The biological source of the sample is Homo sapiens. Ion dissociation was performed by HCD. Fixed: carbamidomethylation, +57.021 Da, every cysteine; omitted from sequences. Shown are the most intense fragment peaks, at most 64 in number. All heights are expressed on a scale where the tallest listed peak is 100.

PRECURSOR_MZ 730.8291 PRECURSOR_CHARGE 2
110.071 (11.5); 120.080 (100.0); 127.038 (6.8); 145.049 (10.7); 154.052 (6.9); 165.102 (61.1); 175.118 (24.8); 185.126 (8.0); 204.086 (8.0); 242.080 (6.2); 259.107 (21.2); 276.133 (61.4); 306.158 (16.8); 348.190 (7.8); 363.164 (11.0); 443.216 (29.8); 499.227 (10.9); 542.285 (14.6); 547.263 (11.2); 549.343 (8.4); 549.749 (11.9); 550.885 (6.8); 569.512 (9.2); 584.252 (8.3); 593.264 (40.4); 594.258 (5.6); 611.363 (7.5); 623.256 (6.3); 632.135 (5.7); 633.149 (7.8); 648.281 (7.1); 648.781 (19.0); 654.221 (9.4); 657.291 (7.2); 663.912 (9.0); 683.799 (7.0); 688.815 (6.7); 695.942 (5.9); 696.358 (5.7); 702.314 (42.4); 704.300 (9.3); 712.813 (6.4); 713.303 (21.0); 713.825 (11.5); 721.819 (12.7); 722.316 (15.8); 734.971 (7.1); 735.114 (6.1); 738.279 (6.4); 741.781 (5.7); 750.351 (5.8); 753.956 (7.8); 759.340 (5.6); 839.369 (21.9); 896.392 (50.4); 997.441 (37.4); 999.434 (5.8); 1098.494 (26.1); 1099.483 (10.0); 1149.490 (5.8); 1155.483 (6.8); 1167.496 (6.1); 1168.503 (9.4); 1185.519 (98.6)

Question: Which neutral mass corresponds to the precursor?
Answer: (m/z − 1.00728) × 2 = 1459.644 Da.

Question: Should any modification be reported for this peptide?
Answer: No, there is none to report.

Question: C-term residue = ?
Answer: Arginine, R.

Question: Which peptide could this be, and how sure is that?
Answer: FQSTTGHCVHMR
How sure: 99%

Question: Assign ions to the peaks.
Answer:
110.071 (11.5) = immonium H; 120.080 (100.0) = immonium F; 127.038 (6.8) = unassigned; 145.049 (10.7) = unassigned; 154.052 (6.9) = unassigned; 165.102 (61.1) = unassigned; 175.118 (24.8) = y1; 185.126 (8.0) = unassigned; 204.086 (8.0) = unassigned; 242.080 (6.2) = unassigned; 259.107 (21.2) = b2-NH3; 276.133 (61.4) = b2; 306.158 (16.8) = y2; 348.190 (7.8) = unassigned; 363.164 (11.0) = b3; 443.216 (29.8) = y3; 499.227 (10.9) = y8++; 542.285 (14.6) = y4; 547.263 (11.2) = unassigned; 549.343 (8.4) = unassigned; 549.749 (11.9) = y9++; 550.885 (6.8) = unassigned; 569.512 (9.2) = unassigned; 584.252 (8.3) = y10-H2O++; 593.264 (40.4) = y10++; 594.258 (5.6) = unassigned; 611.363 (7.5) = unassigned; 623.256 (6.3) = unassigned; 632.135 (5.7) = unassigned; 633.149 (7.8) = unassigned; 648.281 (7.1) = y11-H2O++; 648.781 (19.0) = y11-NH3++; 654.221 (9.4) = unassigned; 657.291 (7.2) = y11++; 663.912 (9.0) = unassigned; 683.799 (7.0) = unassigned; 688.815 (6.7) = unassigned; 695.942 (5.9) = unassigned; 696.358 (5.7) = unassigned; 702.314 (42.4) = y5; 704.300 (9.3) = unassigned; 712.813 (6.4) = unassigned; 713.303 (21.0) = unassigned; 713.825 (11.5) = unassigned; 721.819 (12.7) = precursor-H2O++; 722.316 (15.8) = precursor-NH3++; 734.971 (7.1) = unassigned; 735.114 (6.1) = unassigned; 738.279 (6.4) = unassigned; 741.781 (5.7) = unassigned; 750.351 (5.8) = unassigned; 753.956 (7.8) = unassigned; 759.340 (5.6) = b7; 839.369 (21.9) = y6; 896.392 (50.4) = y7; 997.441 (37.4) = y8; 999.434 (5.8) = unassigned; 1098.494 (26.1) = y9; 1099.483 (10.0) = unassigned; 1149.490 (5.8) = unassigned; 1155.483 (6.8) = b10; 1167.496 (6.1) = unassigned; 1168.503 (9.4) = y10-NH3; 1185.519 (98.6) = y10

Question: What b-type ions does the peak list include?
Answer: b2, b3, b7 and b10.

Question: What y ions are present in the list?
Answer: y1, y2, y3, y4, y5, y6, y7, y8, y9, y10 and y11.

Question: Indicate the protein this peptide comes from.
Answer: Heterogeneous nuclear ribonucleoprotein H (HNRNPH1, P31943), residues 283 to 294; it is shared, with other genes numbering 1.

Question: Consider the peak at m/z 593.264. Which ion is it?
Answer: m/z 593.264: y10++, the last 10 residues (STTGHCVHMR), charge 2+.